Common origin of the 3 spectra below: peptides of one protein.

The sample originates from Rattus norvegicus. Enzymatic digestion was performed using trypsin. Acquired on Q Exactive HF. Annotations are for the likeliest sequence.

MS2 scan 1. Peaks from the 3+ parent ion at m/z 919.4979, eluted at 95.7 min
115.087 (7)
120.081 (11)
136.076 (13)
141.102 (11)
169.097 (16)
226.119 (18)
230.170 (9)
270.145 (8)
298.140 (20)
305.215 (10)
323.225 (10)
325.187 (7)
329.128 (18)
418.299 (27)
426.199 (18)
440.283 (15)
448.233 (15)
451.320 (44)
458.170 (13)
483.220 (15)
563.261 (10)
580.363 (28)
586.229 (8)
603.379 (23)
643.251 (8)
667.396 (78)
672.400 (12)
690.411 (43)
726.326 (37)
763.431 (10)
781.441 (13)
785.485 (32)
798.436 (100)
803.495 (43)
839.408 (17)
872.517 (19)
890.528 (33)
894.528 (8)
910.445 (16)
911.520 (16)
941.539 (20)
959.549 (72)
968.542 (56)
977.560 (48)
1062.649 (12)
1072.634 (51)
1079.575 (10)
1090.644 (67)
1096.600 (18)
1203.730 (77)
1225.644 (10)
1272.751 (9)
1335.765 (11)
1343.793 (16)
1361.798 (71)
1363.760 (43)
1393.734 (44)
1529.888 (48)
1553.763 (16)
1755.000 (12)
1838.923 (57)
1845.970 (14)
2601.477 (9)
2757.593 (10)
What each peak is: y1 (451.320), y2 (580.363), y3 (667.396), y4 (798.436), y5 (911.520), y6 (968.542), y7 (1096.600), y8 (1225.644), y10 (1393.734), y11 (1553.763), b1 (418.299), b3 (603.379), b4 (690.411), b5 (803.495), b6 (890.528), b7 (977.560), b8 (1090.644), b9 (1203.730), b10 (1363.760), b15 (1845.970), y7-NH3 (1079.575), b4-H2O (672.400), b5-H2O (785.485), b6-H2O (872.517), b7-H2O (959.549), b8-H2O (1072.634), a8 (1062.649), a10 (1335.765), int PA-CO (141.102), int PA (169.097), int PAE (298.140), int C[Carbamidomethyl]PA (329.128), int PAEQ (426.199), int C[Carbamidomethyl]PAE (458.170), int PAEQG (483.220), cleaved tag (305.215)
Best hit: [TMTpro]-IGQSLSSLIC[Carbamidomethyl]PAEQGIMSEK[TMTpro] (prob. 0.99)

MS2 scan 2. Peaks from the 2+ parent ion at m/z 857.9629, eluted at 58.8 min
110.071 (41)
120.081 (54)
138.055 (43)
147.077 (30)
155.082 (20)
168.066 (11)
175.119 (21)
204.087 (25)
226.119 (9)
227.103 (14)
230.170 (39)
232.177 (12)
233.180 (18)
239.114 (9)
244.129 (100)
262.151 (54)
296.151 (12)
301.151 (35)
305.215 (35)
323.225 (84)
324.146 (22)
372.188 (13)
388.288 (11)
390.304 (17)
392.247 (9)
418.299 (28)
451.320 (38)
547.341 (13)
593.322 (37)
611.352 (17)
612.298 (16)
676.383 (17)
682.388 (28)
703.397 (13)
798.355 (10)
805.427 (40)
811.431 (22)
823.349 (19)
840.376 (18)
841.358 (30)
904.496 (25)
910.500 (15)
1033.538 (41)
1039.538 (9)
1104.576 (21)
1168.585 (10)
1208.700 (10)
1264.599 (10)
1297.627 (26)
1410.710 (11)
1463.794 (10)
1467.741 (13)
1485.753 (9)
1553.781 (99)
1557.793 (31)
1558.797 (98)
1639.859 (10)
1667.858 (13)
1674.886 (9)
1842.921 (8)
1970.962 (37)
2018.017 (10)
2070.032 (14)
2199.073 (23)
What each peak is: y1 (451.320), y2 (611.352), y3 (682.388), y4 (811.431), y5 (910.500), y6 (1039.538), y7 (1168.585), y8 (1297.627), b1 (418.299), b2 (547.341), b3 (676.383), b4 (805.427), b5 (904.496), b6 (1033.538), b7 (1104.576), b8 (1264.599), a1 (390.304), cleaved tag (305.215)
Best hit: [TMTpro]-IEEEVEAC[Carbamidomethyl]K[TMTpro] (prob. 0.99)

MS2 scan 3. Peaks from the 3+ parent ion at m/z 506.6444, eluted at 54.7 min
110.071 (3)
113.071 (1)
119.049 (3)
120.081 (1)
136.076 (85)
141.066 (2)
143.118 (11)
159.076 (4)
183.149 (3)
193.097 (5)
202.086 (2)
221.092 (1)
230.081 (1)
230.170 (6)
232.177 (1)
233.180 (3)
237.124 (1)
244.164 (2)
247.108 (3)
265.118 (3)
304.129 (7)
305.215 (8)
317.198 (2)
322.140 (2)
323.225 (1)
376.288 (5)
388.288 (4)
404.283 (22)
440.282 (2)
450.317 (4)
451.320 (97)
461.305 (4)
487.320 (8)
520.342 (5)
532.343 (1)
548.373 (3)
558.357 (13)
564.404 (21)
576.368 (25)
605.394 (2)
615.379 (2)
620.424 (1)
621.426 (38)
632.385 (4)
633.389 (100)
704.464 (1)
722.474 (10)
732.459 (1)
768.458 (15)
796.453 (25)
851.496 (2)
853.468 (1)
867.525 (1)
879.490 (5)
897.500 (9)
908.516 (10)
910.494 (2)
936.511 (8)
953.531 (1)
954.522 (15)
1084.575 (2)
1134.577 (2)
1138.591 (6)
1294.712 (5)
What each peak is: y1 (451.320), y2 (564.404), y3 (621.426), y4 (722.474), b1 (404.283), b3 (576.368), b4 (633.389), b5 (796.453), b6 (897.500), b7 (954.522), y4-H2O (704.464), y5-H2O (867.525), b2-H2O (487.320), b3-H2O (558.357), b4-H2O (615.379), b6-H2O (879.490), b7-H2O (936.511), a1 (376.288), a3 (548.373), a4 (605.394), a5 (768.458), int TG-H2O (141.066), int TG (159.076), int GY-CO (193.097), int GY (221.092), int YT-CO (237.124), int YT-H2O (247.108), int YT (265.118), int GYT-H2O (304.129), int GYT (322.140), Y immonium (136.076), cleaved tag (305.215)
Best hit: [TMTpro]-VTAGYTGIK[TMTpro] (prob. 0.99)

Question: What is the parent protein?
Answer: Microtubule-actin cross-linking factor 1 (Macf1, D3ZHV2).